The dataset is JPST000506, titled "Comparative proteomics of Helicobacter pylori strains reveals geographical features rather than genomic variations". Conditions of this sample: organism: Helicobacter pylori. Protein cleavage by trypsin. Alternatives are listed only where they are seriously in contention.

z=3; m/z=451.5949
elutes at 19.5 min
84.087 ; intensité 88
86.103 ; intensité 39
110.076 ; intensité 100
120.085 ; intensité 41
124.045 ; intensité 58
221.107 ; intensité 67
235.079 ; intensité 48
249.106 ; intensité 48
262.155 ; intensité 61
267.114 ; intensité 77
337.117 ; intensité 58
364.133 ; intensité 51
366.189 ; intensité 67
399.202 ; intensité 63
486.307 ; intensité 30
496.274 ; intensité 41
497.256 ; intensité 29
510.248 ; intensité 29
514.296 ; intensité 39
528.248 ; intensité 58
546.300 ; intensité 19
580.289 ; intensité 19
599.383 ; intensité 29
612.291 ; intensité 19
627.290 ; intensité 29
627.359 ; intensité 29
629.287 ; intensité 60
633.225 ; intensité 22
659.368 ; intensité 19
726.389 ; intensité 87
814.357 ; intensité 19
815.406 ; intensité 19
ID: KGNTLIVVEHDK (almost certain, 99%)
Modifications: none
Calculated mass: 1351.7460 Da
Intensity explained: 33%
Cleavages seen: 6 of 11
Protein: UvrABC system protein A (uvrA, P56474)
Residues: 530-541
Taxon: Helicobacter pylori
Neutral mass: 1351.763 Da
Order not fixed by the main ion series: K1-L5, D11-K12
Peak assignments:
399.202,y3
486.307,a5
496.274,b5-18
497.256,b5-17
510.248,y4-18
514.296,b5
528.248,y4
546.300,b10^2
599.383,a6
627.290,y5
627.359,b6
726.389,y6